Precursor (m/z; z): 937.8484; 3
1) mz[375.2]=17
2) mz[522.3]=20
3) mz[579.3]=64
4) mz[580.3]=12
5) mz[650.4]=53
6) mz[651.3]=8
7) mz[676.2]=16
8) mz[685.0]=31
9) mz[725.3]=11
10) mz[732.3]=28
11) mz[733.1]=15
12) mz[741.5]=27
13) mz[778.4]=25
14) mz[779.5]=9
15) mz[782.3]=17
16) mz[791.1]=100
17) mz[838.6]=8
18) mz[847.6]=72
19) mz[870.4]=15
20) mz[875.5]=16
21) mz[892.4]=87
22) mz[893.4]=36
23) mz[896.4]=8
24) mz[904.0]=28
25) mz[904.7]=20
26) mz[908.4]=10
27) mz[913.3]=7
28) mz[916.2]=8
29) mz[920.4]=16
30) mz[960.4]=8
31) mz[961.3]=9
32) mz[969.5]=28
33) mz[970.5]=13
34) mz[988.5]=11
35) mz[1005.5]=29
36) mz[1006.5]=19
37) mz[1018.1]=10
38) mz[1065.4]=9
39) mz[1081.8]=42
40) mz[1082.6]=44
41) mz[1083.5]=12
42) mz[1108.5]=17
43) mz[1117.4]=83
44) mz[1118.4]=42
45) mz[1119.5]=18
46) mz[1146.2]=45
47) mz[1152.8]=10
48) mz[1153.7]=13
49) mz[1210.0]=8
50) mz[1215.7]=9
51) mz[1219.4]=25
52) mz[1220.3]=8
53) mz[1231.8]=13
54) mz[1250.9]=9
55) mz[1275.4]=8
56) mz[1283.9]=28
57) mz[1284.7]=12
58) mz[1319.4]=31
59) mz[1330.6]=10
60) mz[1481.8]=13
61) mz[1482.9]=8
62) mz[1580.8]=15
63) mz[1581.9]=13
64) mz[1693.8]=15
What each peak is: none
Best candidate: not identified
Observed mass: 2810.523 Da

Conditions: Sample from Granulicella sp. Recorded for this sample: strain: 5B5; genome: CP046444; material: cells (cytosolic protein extract); time: day 4 of growth; medium: PSYL5 medium. Protease for the digest: trypsin. MS/MS on LTQ Orbitrap Velos, fragmentation by CID. MS2 resolution: low (0.5 m/z tolerance).